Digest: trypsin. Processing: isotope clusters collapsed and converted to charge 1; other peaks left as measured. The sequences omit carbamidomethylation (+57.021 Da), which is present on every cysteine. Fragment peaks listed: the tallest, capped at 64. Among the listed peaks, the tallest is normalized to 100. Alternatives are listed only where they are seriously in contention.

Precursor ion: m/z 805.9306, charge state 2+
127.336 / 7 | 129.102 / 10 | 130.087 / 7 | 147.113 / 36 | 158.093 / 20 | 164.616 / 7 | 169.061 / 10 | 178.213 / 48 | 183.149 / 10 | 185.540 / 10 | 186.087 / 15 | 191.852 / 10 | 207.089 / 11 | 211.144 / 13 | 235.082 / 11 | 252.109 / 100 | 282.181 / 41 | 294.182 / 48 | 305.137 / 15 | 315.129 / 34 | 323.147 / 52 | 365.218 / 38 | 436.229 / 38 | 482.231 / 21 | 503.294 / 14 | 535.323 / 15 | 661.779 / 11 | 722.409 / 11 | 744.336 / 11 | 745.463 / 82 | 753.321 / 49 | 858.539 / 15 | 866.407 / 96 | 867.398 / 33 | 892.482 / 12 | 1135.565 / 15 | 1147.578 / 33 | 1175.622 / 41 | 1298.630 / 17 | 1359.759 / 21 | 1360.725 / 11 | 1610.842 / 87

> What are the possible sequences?
HNALSDDIPIAVAFK (0.99)

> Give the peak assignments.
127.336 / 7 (?) | 129.102 / 10 (y(1)-H2O) | 130.087 / 7 (y(1)-NH3) | 147.113 / 36 (y(1)) | 158.093 / 20 (internal-NA-CO) | 164.616 / 7 (?) | 169.061 / 10 (?) | 178.213 / 48 (?) | 183.149 / 10 (internal-IP-CO) | 185.540 / 10 (?) | 186.087 / 15 (internal-NA) | 191.852 / 10 (?) | 207.089 / 11 (?) | 211.144 / 13 (internal-IP) | 235.082 / 11 (b(2)-NH3) | 252.109 / 100 (b(2)) | 282.181 / 41 (internal-PIA) | 294.182 / 48 (y(2)) | 305.137 / 15 (b(3)-H2O) | 315.129 / 34 (?) | 323.147 / 52 (b(3)) | 365.218 / 38 (y(3)) | 436.229 / 38 (b(4)) | 482.231 / 21 (b(9)++) | 503.294 / 14 (?) | 535.323 / 15 (y(5)) | 661.779 / 11 (?) | 722.409 / 11 (?) | 744.336 / 11 (?) | 745.463 / 82 (y(7)) | 753.321 / 49 (b(7)) | 858.539 / 15 (y(8)) | 866.407 / 96 (b(8)) | 867.398 / 33 (?) | 892.482 / 12 (?) | 1135.565 / 15 (?) | 1147.578 / 33 (b(11)) | 1175.622 / 41 (y(11)) | 1298.630 / 17 (?) | 1359.759 / 21 (y(13)) | 1360.725 / 11 (?) | 1610.842 / 87 (?)

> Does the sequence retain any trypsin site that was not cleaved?
None present.

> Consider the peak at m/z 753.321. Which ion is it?
mz=753.321; ion=b(7); description=the first 7 residues (HNALSDD), charge 1+

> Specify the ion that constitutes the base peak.
The identity of the m/z 252.109 peak is b(2): the first 2 residues (HN), charge 1+.

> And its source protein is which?
DNA-directed RNA polymerase subunit beta (LOC118266689, A0A2H1VAK1, Spodoptera frugiperda), residues 227 to 241 (shared; other genes: 1).